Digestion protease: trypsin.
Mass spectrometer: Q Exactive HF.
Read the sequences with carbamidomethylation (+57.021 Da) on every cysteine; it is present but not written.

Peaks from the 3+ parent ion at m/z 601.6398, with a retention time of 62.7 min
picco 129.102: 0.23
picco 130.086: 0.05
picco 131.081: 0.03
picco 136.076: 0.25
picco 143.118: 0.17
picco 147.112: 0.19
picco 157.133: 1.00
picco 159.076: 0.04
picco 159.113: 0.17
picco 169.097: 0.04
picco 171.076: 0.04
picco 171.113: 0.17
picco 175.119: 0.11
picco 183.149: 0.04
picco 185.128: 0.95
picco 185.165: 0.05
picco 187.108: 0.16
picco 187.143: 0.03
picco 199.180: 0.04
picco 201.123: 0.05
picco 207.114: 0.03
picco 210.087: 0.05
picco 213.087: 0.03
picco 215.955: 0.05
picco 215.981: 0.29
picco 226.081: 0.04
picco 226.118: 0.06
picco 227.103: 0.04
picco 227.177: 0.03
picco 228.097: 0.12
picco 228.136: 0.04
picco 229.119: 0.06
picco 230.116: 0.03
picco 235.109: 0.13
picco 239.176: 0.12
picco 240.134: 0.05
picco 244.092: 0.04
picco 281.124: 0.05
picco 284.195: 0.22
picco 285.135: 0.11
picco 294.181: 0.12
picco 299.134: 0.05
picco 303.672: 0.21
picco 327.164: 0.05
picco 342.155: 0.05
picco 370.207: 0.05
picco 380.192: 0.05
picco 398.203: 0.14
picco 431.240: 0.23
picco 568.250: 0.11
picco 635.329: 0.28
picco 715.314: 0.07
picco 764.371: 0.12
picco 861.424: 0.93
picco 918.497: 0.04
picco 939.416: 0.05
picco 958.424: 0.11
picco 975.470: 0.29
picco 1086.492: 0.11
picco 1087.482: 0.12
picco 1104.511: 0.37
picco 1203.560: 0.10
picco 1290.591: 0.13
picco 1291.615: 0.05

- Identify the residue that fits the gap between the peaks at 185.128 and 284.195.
  gap=99.067; residue=valine (V); residue mass=99.068

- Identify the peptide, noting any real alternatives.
  ALVAGTSVENPEGFHFK (high, 99%)

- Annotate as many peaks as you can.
  129.10,y1-H2O
130.09,y1-NH3
131.08,internal GT-CO
143.12,internal VA-CO
147.11,y1
157.13,a2
159.08,internal GT
159.11,internal SV-CO
169.10,internal SV-H2O
171.11,internal VA
185.13,b2
187.11,internal SV
201.12,internal VE-CO
226.08,internal EN-H2O
227.10,internal PE
228.14,internal VAG
229.12,internal VE
244.09,internal EN
284.20,b3
285.14,internal FH
294.18,y2
342.16,internal GFH
431.24,y3
568.25,internal PEGFH
635.33,y5
715.31,internal PEGFHF
764.37,y6
861.42,y7
975.47,y8
1086.49,y9-H2O
1087.48,y9-NH3
1104.51,y9